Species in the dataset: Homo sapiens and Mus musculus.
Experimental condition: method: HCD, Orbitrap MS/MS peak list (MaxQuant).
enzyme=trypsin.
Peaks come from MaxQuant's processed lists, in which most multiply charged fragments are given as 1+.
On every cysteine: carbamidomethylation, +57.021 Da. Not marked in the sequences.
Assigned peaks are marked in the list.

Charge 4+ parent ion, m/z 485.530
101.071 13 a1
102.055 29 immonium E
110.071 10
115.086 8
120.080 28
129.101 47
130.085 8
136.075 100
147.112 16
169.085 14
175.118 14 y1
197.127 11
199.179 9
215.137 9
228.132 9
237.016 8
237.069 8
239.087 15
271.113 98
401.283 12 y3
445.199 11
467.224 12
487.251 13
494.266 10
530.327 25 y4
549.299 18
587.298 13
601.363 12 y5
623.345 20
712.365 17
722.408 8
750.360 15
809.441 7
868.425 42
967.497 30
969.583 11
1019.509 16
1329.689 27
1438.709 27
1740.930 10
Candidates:
1. QAGQIKKLEVNEAELLR - high, 90%
Mods: none; Theoretical neutral mass: 1938.0898 Da; Explained intensity: 13%; Backbone bonds with an ion: 4 of 16; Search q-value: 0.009; Measured neutral mass: 1938.091 Da